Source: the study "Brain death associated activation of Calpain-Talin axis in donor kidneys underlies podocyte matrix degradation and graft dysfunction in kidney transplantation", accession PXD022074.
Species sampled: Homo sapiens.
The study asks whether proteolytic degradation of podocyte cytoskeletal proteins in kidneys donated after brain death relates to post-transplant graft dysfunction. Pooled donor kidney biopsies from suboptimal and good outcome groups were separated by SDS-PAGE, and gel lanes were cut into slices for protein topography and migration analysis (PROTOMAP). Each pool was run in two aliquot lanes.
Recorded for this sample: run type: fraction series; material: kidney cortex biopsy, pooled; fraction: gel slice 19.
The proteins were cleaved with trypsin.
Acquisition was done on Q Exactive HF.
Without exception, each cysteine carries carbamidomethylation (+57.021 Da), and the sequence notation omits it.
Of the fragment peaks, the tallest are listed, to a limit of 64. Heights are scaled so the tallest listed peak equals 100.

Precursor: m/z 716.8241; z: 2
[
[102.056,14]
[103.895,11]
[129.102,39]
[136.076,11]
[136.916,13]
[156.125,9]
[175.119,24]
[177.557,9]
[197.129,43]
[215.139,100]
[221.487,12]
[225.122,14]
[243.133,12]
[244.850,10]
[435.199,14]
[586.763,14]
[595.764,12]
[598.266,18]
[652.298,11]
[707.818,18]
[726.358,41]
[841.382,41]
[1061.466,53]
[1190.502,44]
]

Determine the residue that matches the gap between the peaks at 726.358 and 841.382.
The gap is 115.024, which matches aspartate (D), residue mass 115.027.

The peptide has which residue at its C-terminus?
Arginine (R).

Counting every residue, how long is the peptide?
Residue count: 11.

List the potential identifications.
ELEGYDKYMER (confidence 99%)

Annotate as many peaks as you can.
y1 at 175.119, y3 at 435.199, y4 at 598.266, y5 at 726.358, y6 at 841.382, y8 at 1061.466, y9 at 1190.502, y9^2 at 595.764, y10^2 at 652.298, b2 at 243.133, y9-H2O^2 at 586.763, b2-H2O at 225.122, a1 at 102.056, a2 at 215.139, precursor-H2O^2 at 707.818, imm. Y at 136.076

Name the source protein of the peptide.
Leucine-rich repeat-containing protein 57 (LRRC57, Q8N9N7), residues 220 to 230.